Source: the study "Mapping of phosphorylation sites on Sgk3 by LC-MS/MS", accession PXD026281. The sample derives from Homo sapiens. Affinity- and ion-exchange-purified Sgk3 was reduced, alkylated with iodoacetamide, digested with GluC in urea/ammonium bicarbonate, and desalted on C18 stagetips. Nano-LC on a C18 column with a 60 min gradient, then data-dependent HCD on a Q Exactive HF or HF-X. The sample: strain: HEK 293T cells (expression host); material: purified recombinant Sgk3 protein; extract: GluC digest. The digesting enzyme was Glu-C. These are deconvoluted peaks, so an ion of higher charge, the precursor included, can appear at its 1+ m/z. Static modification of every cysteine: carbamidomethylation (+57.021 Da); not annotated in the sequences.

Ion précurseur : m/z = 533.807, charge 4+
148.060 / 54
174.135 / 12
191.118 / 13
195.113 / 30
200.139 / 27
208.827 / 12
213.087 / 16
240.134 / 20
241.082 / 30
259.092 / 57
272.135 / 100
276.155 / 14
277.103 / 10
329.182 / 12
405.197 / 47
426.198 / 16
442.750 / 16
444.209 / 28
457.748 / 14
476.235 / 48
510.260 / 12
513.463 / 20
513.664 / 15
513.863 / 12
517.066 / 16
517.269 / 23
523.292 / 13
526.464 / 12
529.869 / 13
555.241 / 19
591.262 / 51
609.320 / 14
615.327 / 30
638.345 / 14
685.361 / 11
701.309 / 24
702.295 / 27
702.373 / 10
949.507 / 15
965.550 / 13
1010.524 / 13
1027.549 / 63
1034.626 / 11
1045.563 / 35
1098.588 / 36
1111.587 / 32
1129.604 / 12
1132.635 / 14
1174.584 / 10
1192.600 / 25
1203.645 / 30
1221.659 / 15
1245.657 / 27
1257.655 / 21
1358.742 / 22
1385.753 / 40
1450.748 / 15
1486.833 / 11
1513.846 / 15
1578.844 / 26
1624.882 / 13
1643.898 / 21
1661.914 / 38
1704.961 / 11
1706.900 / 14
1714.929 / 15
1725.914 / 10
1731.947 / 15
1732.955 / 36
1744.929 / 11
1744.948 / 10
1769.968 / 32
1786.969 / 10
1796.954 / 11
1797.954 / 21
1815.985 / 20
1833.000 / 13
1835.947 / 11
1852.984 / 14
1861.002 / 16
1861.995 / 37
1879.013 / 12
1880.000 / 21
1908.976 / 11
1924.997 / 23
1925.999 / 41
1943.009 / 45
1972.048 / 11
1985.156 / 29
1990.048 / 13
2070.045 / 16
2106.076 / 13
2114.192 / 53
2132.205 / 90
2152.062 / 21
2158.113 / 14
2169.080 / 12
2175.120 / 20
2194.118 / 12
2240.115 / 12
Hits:
- [Acetyl]-AERKGTAKVDFLKKIEKE - fairly high, 90%
PTMs: acetylation on the N-terminus
Intensity explained: 17%
Cleavages seen: 9 of 17
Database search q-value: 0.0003
From protein: Leucine--tRNA ligase, cytoplasmic (LARS1, Q9P2J5)
Protein positions: 2-19
Taxon: Homo sapiens
Stretches of unproven order: A1-T6, A7-K8, V9-D10, K14-I15
Peak annotations:
m/z 148.060: y1 +E
m/z 276.155: y2 +K
m/z 405.197: y3 +E
m/z 1034.626: y8
m/z 685.361: b6
m/z 442.750: b8^2 +AK
m/z 1098.588: b10 +VD
m/z 1245.657: b11 +F
m/z 1358.742: b12 +L
m/z 1486.833: b13 +K
m/z 1985.156: b17
m/z 965.550: b9-H2O
m/z 2132.205: precursor